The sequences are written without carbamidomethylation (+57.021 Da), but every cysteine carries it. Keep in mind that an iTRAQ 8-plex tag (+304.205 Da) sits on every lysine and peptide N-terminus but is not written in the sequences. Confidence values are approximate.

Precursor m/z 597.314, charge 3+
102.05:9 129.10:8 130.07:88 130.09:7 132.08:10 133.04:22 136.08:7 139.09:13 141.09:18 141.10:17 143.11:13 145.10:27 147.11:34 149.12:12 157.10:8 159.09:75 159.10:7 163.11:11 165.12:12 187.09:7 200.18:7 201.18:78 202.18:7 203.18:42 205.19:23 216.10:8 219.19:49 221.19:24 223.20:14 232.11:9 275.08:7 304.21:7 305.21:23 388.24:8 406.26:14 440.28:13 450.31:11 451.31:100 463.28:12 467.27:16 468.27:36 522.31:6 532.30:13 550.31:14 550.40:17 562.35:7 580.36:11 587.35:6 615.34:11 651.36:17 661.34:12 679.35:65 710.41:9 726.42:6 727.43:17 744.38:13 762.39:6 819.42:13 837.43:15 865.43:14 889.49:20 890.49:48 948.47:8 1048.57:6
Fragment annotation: 451.31 is y1+ +K, 710.41 is y3+ +CV, 406.26 is b1+ +T, 463.28 is b2+ +G, 550.31 is b3+ +S, 679.35 is b4+ +E, 865.43 is b5+ +W, 532.30 is b3-H2O+, 661.34 is b4-H2O+, 948.47 is b6-H2O+, 522.31 is a3+, 651.36 is a4+, 837.43 is a5+, 102.05 is imm(E), 133.04 is imm(C(cam)), 159.09 is imm(W), 305.21 is tag ion
Peptide call: TGSEWTNCVK [0.99]
Modified residues: only the fixed ones | Molecular formula: C63[13C]14H124N20[15N]2O24S | Calculated monoisotopic mass: 1788.9290 Da | Matched intensity: 34% | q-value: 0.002 | Observed mass: 1788.920 Da

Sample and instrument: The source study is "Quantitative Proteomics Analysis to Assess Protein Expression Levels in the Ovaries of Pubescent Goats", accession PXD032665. The sample was taken from Capra hircus. Recorded for this sample: strain: Anhui white goat; material: ovary; itraq mix: prepubertal and pubertal ovaries. The digestion used trypsin. The peptides were measured on Q Exactive HF.